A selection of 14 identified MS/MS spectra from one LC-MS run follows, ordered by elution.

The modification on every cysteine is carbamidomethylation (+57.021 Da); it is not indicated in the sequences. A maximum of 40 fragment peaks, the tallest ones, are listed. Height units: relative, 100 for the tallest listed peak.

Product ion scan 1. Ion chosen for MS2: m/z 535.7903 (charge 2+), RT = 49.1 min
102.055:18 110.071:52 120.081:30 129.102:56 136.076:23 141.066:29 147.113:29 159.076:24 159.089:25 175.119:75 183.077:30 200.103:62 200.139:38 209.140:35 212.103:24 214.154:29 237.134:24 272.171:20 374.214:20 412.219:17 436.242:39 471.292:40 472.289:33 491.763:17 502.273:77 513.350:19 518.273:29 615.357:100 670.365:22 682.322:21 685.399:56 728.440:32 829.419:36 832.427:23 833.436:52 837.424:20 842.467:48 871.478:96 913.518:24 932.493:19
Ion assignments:
mz,ion
175.119,y1
272.171,y2
513.350,y4
685.399,y6
871.478,y7
436.242,y7++
200.103,b2
491.763,y8-NH3++
183.077,b2-NH3
159.089,immonium W
Proposed sequence: AQWGDKLPR (99%)
Modified residues: none
Chemical formula: C48H75N15O13
Error: -0.8 ppm
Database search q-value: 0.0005
Likely also present: GTANLIQAQR [z=2] - b2 159.076, y3 374.214, y4 502.273, y5 615.357, y6 728.440, y8 913.518

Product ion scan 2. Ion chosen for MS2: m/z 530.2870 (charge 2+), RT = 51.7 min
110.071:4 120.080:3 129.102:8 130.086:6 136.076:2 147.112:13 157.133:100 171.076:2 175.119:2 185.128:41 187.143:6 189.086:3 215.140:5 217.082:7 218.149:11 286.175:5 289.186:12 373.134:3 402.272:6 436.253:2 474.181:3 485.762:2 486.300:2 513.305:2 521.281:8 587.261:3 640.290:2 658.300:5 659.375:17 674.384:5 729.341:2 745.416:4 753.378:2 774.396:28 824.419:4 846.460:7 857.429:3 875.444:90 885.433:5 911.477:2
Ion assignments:
mz,ion
147.112,y1
218.149,y2
289.186,y3
402.272,y4
659.375,y6
774.396,y7
875.444,y8
185.128,b2
286.175,b3
658.300,b6
129.102,y1-H2O
130.086,y1-NH3
513.305,y5-NH3
857.429,y8-H2O
485.762,y9-H2O++
640.290,b6-H2O
753.378,b7-H2O
824.419,b8-H2O
157.133,a2
521.281,prec-H2O++
187.143,internal LT-CO
189.086,internal TD-CO
215.140,internal LT
217.082,internal TD
373.134,internal DEQ
474.181,internal TDEQ
Proposed sequence: ALTDEQLAAK (99%)
Modified residues: none
Chemical formula: C45H78N12O17
Error: -1.3 ppm
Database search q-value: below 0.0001

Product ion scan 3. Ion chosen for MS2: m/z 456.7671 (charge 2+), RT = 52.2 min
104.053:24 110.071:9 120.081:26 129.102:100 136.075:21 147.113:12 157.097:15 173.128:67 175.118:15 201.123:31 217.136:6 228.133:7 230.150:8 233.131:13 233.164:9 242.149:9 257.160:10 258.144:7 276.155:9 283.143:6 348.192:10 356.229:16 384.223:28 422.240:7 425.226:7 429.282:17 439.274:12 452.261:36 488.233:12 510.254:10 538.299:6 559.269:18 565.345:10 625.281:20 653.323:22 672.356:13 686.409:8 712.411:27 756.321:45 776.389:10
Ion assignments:
mz,ion
147.113,y1
452.261,y4
565.345,y5
712.411,y6
201.123,b2
348.192,b3
129.102,y1-H2O
173.128,a2
110.071,immonium H
120.081,immonium F
Proposed sequence: SLFIPAHK (98%)
Modified residues: none
Chemical formula: C44H69N11O10
Error: -3.5 ppm
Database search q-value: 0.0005
Likely also present: AGLIAPDEK [z=2] - b3 242.149, y2 276.155, y4 488.233, y5 559.269, y6 672.356

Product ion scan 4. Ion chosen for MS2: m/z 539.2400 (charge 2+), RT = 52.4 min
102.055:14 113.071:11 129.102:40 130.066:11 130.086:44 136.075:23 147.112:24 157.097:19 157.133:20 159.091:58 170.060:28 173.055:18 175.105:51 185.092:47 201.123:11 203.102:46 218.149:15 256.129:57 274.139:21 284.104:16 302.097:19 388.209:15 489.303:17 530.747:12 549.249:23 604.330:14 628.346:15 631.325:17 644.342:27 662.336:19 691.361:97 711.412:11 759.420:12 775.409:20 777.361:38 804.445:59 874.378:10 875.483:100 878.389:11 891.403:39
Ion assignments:
mz,ion
147.112,y1
218.149,y2
549.249,y5
662.336,y6
777.361,y7
891.403,y8
129.102,y1-H2O
130.086,y1-NH3
201.123,y2-NH3
874.378,y8-NH3
284.104,b2-NH3
102.055,immonium E
159.091,immonium W
Proposed sequence: WNDLSDEAK (90%)
Modified residues: none
Chemical formula: C46H68N12O18
Error: -11.1 ppm
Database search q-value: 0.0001
Likely also present: TTAISDAGLTK [z=2] - b2 203.102, b3 274.139, y5 489.303, y6 604.330, y7 691.361, y8 804.445, y9 875.483

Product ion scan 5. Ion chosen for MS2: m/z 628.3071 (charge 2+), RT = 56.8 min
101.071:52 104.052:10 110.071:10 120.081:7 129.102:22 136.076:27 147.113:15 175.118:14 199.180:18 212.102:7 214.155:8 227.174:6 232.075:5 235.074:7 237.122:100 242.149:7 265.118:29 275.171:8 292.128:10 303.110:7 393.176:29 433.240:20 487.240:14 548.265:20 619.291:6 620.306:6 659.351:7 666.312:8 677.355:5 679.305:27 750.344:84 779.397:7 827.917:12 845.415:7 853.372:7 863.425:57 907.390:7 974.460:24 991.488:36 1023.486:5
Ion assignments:
mz,ion
147.113,y1
275.171,y2
433.240,y4
548.265,y5
679.305,y6
750.344,y7
863.425,y8
991.488,y9
265.118,b2
393.176,b3
129.102,y1-H2O
845.415,y8-H2O
974.460,y9-NH3
487.240,y9-H2O++
237.122,a2
619.291,prec-H2O++
214.155,internal QI-CO
242.149,internal QI
292.128,internal YQ
101.071,immonium Q
104.052,immonium M
136.076,immonium Y
Proposed sequence: TYQIAMDGTQK (90%)
Modified residues: none
Chemical formula: C53H86N14O19S
Error: +6.5 ppm
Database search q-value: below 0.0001

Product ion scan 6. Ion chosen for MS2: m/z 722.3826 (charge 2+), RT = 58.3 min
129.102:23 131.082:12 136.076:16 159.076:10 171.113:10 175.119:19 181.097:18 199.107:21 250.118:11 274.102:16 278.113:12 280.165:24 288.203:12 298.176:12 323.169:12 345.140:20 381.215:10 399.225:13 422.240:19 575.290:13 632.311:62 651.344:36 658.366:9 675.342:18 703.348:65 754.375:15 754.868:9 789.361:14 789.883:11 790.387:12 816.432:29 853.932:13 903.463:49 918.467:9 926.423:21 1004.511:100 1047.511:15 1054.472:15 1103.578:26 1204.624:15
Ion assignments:
mz,ion
175.119,y1
575.290,y5
632.311,y6
703.348,y7
816.432,y8
903.463,y9
1004.511,y10
1103.578,y11
1204.624,y12
651.344,y13++
323.169,b4-H2O
422.240,b5-H2O
171.113,internal PT-CO
181.097,internal PT-H2O
199.107,internal PT
280.165,internal PTV-H2O
298.176,internal PTV
399.225,internal PTVT
Proposed sequence: AAPTVTSLAGGTQNR (99%)
Modified residues: none
Chemical formula: C59H102N20O22
Error: +2.0 ppm
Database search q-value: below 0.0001
Likely also present: SADALKAPTYVEDKNSGELR [z=3] - b2 159.076, b3 274.102, y2 288.203, b4 345.140, y6 675.342, y8 918.467, y9 1047.511

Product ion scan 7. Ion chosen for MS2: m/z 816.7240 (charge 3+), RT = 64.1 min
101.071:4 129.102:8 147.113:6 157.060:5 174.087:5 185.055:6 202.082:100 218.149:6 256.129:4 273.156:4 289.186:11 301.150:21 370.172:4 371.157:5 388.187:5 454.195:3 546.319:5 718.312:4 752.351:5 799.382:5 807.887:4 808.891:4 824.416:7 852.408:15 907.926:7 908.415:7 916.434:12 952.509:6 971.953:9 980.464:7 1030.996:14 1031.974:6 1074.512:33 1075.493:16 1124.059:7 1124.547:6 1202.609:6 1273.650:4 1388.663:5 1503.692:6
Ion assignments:
mz,ion
147.113,y1
218.149,y2
289.186,y3
546.319,y6
824.416,y8
952.509,y9
1202.609,y11
1273.650,y12
1388.663,y13
1503.692,y14
752.351,y14++
808.891,y15++
852.408,y16++
916.434,y17++
980.464,y18++
1030.996,y19++
1074.512,y20++
1124.059,y21++
202.082,b2
301.150,b3
388.187,b4
129.102,y1-H2O
907.926,y17-NH3++
971.953,y18-NH3++
185.055,b2-NH3
370.172,b4-H2O
371.157,b4-NH3
174.087,a2
273.156,a3
101.071,immonium Q
Proposed sequence: SNVSTQQSLDDASYKYDSAVAAK (99%)
Modified residues: none
Chemical formula: C103H162N28O41
Error: +2.0 ppm
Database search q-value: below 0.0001

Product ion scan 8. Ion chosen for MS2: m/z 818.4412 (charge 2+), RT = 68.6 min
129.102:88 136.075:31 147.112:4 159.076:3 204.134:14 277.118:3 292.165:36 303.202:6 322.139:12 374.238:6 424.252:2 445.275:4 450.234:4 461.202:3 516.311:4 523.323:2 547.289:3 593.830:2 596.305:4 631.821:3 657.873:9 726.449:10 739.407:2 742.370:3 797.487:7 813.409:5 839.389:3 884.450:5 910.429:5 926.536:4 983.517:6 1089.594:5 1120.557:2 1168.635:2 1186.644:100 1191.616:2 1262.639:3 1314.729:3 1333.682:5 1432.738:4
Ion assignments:
mz,ion
147.112,y1
204.134,y2
303.202,y3
374.238,y4
445.275,y5
516.311,y6
726.449,y8
797.487,y9
926.536,y10
1089.594,y11
1186.644,y12
593.830,y12++
1314.729,y13
657.873,y13++
739.407,y14++
159.076,b2
322.139,b3
450.234,b4
547.289,b5
839.389,b7
910.429,b8
1120.557,b10
1191.616,b11
596.305,b11++
1262.639,b12
631.821,b12++
1333.682,b13
1432.738,b14
129.102,y1-H2O
1168.635,y12-H2O
292.165,internal YK
424.252,internal PIAAA
461.202,internal PYEA
523.323,internal PIAAAV
136.075,immonium Y
Proposed sequence: SAYKPYEAPIAAAVGK (99%)
Modified residues: none
Chemical formula: C76H118N18O22
Error: +0.6 ppm
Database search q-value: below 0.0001

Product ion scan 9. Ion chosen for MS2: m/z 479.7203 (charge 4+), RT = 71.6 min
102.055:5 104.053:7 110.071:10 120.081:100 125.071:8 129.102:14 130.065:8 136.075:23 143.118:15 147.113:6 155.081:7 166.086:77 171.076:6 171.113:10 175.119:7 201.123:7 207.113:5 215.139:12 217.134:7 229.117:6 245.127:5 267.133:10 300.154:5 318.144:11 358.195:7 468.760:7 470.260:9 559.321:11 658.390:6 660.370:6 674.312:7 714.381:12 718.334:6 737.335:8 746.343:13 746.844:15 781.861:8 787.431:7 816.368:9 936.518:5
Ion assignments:
mz,ion
166.086,y1
267.133,y2
229.117,b2
674.312,b12++
746.343,b14++
781.861,b15++
737.335,b14-H2O++
816.368,b16-H2O++
201.123,a2
155.081,internal GP
110.071,immonium H
120.081,immonium F
746.844,b14++ isotope
Proposed sequence: LDGKDFHHGPWGSGASTF (90%)
Modified residues: none
Chemical formula: C87H118N24O26
Error: -6.7 ppm
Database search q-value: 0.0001

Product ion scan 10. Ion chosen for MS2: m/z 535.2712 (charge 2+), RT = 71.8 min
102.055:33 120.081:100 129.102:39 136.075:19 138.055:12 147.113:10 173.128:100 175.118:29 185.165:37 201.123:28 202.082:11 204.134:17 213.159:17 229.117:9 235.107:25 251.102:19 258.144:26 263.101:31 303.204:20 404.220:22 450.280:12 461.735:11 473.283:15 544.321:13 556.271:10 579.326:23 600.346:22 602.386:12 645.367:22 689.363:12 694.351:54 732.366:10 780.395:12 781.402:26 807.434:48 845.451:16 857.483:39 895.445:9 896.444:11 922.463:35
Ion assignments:
mz,ion
175.118,y1
450.280,y3
579.326,y4
694.351,y5
807.434,y6
404.220,y6++
922.463,y7
461.735,y7++
263.101,b2
235.107,a2
102.055,immonium E
120.081,immonium F
Proposed sequence: FDLDEFKR (99%)
Modified residues: none
Chemical formula: C49H72N12O15
Error: +3.6 ppm
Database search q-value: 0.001

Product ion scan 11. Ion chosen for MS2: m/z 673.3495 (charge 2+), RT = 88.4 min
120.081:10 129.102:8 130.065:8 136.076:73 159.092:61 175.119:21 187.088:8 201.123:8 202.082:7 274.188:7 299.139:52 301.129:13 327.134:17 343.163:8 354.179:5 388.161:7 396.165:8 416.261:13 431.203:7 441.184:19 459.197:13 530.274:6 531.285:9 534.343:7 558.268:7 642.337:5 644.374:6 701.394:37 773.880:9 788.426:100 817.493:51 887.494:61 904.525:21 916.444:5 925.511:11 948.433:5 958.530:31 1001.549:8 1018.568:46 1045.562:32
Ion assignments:
mz,ion
175.119,y1
274.188,y2
416.261,y4
531.285,y5
644.374,y6
701.394,y7
788.426,y8
887.494,y9
958.530,y10
1045.562,y11
301.129,b3
388.161,b4
459.197,b5
558.268,b6
441.184,b5-H2O
431.203,a5
530.274,a6
159.092,immonium W
Proposed sequence: GGWSAVSGLDAAVR (99%)
Modified residues: none
Chemical formula: C58H92N18O19
Error: +4.3 ppm
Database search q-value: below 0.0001

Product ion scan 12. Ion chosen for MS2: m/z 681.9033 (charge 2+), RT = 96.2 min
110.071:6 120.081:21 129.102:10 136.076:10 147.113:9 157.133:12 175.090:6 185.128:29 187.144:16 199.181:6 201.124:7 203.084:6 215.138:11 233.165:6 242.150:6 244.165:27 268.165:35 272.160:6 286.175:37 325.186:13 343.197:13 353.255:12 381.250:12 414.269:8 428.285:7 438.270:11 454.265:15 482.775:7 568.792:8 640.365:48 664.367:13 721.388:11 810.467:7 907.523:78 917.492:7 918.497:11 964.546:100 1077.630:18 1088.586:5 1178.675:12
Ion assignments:
mz,ion
147.113,y1
244.165,y2
414.269,y4
640.365,y6
810.467,y8
907.523,y9
454.265,y9++
964.546,y10
482.775,y10++
1077.630,y11
1178.675,y12
185.128,b2
286.175,b3
129.102,y1-H2O
268.165,b3-H2O
381.250,b4-H2O
438.270,b5-H2O
157.133,a2
187.144,internal TL-CO
215.138,internal TL
272.160,internal TLG
325.186,internal LGPG
343.197,internal ATLG
Proposed sequence: IATLGPGLPEGLPK (99%)
Modified residues: none
Chemical formula: C63H107N15O18
Error: +0.1 ppm
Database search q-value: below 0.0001

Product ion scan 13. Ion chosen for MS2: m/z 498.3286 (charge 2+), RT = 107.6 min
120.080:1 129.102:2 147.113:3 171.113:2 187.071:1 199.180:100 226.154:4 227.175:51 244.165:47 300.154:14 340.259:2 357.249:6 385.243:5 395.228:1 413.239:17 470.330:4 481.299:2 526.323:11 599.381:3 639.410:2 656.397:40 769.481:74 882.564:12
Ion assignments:
mz,ion
147.113,y1
244.165,y2
357.249,y3
470.330,y4
599.381,y5
656.397,y6
769.481,y7
385.243,y7++
882.564,y8
227.175,b2
340.259,b3
526.323,b5
639.410,b6
129.102,y1-H2O
226.154,y2-H2O
199.180,a2
171.113,internal IG
187.071,internal GE
300.154,internal IGE
413.239,internal LIGE
Proposed sequence: LLIGELLPK (99%)
Modified residues: none
Chemical formula: C48H86N10O12
Error: -0.0 ppm
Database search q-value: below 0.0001

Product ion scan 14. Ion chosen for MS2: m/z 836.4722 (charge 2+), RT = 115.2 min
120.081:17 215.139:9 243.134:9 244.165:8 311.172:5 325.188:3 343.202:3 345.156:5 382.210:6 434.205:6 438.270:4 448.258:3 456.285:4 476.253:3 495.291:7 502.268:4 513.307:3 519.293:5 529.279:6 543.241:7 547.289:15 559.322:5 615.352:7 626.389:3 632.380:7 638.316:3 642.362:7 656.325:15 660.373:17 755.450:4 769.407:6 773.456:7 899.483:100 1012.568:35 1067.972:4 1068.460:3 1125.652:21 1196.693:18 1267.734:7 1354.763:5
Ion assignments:
mz,ion
244.165,y2
899.483,y9
1012.568,y10
1125.652,y11
1196.693,y12
1267.734,y13
1354.763,y14
476.253,b5
547.289,b6
660.373,b7
773.456,b8
529.279,b6-H2O
642.362,b7-H2O
755.450,b8-H2O
448.258,a5
519.293,a6
632.380,a7
215.139,internal EL-CO
243.134,internal EL
543.241,internal PSASAE
120.081,immonium F
Proposed sequence: LGFSAALLPSASAELPK (90%)
Modified residues: none
Chemical formula: C77H126N18O23
Error: +3.3 ppm
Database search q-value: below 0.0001

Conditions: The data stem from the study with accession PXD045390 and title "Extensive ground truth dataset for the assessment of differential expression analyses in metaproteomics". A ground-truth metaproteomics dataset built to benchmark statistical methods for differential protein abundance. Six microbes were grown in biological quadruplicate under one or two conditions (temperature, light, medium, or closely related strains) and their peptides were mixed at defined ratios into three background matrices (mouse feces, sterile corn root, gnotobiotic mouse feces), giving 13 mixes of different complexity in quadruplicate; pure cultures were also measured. enzyme=trypsin. Spectra were acquired by HCD fragmentation; the instrument was Orbitrap Exploris 480.